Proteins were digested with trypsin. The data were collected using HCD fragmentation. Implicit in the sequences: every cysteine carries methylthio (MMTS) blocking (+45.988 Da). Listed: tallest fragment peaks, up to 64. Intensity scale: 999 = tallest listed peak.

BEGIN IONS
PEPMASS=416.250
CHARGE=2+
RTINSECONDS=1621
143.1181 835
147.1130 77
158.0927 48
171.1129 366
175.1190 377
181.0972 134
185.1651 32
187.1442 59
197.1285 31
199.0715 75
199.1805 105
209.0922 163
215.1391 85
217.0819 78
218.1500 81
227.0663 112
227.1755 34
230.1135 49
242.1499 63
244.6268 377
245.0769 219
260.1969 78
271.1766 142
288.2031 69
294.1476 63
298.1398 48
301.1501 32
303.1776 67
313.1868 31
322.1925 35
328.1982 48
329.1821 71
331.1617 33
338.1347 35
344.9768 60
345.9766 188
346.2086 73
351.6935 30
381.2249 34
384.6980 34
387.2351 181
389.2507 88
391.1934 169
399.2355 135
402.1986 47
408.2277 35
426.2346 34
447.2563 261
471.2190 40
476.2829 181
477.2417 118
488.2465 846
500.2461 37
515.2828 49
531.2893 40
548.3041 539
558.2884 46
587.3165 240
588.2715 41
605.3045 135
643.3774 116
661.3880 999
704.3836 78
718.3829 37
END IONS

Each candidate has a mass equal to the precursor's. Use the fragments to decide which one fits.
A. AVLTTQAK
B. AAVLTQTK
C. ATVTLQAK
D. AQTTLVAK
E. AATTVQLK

A, peptide AVLTTQAK.

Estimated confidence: 0.99
What each peak is: 147.1130 (y1+) | 218.1500 (y2+) | 346.2086 (y3+) | 447.2563 (y4+) | 548.3041 (y5+) | 661.3880 (y6+) | 171.1129 (b2+) | 328.1982 (y3-H2O+) | 329.1821 (y3-NH3+) | 643.3774 (y6-H2O+) | 322.1925 (y6-H2O++) | 143.1181 (a2+) | 301.1501 (internal TQA) | 331.1617 (internal TTQ) | 402.1986 (internal TTQA)